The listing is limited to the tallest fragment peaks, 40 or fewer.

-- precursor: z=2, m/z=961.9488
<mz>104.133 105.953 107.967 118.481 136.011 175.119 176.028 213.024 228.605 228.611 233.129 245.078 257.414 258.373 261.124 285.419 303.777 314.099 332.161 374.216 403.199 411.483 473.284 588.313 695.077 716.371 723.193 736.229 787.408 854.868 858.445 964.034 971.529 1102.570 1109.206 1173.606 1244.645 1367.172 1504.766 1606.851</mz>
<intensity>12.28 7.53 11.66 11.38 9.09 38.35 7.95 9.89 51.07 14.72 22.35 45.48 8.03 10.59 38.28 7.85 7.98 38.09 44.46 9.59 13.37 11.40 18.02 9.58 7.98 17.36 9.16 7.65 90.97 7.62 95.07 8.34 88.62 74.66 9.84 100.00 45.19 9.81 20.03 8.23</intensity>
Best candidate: DESSPYAAMLAAQDVAQR
Chance of being right: 0.99
Modifications: none
Molecular formula: C80H127N23O30S
Share of listed intensity explained: 76%
Explained peaks: y1 = 175.119, internal PY-CO = 233.129, b2 = 245.078, internal PY = 261.124, b3-H2O = 314.099, internal PYA = 332.161, y3 = 374.216, internal PYAA = 403.199, y4 = 473.284, y5 = 588.313, y6 = 716.371, y7 = 787.408, y8 = 858.445, y9 = 971.529, y10 = 1102.570, y11 = 1173.606, y12 = 1244.645, y14 = 1504.766

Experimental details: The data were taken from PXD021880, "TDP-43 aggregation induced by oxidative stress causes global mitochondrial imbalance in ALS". Material from Mus musculus was analysed. For digestion, trypsin was used. The mass spectrometer was Q Exactive HF. Charge deconvolution was applied to those fragments whose charge was readable.